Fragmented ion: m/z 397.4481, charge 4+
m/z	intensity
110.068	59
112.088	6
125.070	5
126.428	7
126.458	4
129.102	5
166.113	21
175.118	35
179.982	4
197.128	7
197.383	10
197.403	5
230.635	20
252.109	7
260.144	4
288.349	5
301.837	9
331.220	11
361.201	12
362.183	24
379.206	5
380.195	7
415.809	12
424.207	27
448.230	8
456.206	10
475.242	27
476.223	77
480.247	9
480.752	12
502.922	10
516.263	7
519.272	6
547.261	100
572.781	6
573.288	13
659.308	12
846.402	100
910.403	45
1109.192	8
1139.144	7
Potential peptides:
1) QIHNALSM(ox)SEERR, probability 0.90
Modifications: oxidation on M8; Molecular formula: C63H107N23O23S; Intensity explained: 66%; Cleavages seen: 5 of 12; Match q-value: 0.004; Taxon: Sordaria macrospora; Stretches of unproven order: Q1-H3, N4-L6, S7-E10
Ion assignments: 175.118 is y1, 331.220 is y2, 166.113 is y2++, 230.635 is y3++, 910.403 is y7, 379.206 is b3, 659.308 is y5-NH3, 846.402 is y7-CH4SO, 361.201 is b3-H2O, 362.183 is b3-NH3, 475.242 is b4-H2O, 476.223 is b4-NH3, 547.261 is b5-NH3, 252.109 is int(HN), 112.088 is Imm-R-NH3

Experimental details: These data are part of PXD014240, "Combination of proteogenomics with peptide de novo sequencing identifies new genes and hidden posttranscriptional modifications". Sample source (organism): Sordaria macrospora. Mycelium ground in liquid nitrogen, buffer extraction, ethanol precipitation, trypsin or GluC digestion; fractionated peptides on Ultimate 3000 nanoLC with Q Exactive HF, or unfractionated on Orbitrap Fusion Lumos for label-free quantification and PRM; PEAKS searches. The sample: strain: R19027 (wild type); genotype: wild type; genome: PRJNA391581; material: mycelium; time: 7 days; medium: BMM liquid medium; method: trypsin digestion, pH 8. Proteolysis was carried out with trypsin.